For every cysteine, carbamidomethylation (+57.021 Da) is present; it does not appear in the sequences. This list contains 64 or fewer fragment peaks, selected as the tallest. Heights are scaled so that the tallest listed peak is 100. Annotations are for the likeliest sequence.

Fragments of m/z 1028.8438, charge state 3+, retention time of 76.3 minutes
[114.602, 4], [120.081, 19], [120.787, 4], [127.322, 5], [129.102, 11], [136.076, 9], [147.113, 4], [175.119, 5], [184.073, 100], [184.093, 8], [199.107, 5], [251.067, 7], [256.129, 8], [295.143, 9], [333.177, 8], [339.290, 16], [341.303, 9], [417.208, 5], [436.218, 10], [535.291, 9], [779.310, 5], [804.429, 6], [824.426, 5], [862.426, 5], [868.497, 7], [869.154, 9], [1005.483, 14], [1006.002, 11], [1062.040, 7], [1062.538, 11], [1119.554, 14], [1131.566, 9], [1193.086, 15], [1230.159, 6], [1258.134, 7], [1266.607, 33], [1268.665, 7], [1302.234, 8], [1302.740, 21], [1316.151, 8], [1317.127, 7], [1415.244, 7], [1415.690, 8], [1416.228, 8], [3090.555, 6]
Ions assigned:
147.11 y1
333.18 y3
1268.67 y11
804.43 y14²⁺
1005.48 y18²⁺
1062.04 y19²⁺
1119.55 y20²⁺
1193.09 y21²⁺
1266.61 y22²⁺
1316.15 y23²⁺
256.13 b2
129.10 y1-H2O
436.22 b4-H2O
535.29 b5-H2O
120.08 imm(F)
1062.54 y19²⁺ iso1
Proposed sequence: [Acetyl]-VNPTVFFDITADDEPLGRVSFELFADK
Estimated probability: 90%
Theoretical neutral mass: 3083.5128 Da; Precursor error: -1.0 ppm; Share of listed intensity explained: 37%; Species: Mus musculus; Precursor neutral mass: 3083.510 Da; Residues whose order the peaks leave open: V1-N2, P3-T4, T10-D13, E14-L16, G17-F24, A25-D26

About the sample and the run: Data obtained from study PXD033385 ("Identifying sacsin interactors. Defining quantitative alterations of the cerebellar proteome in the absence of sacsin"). Organisms in this study: Homo sapiens and Mus musculus. Recorded for this sample: strain: C57BL/6; material: cerebellum; genotype: wild type; extract: whole tissue lysate (8 M urea); method: Orbitrap Exploris 480. Digest: trypsin. MS/MS fragmentation: HCD.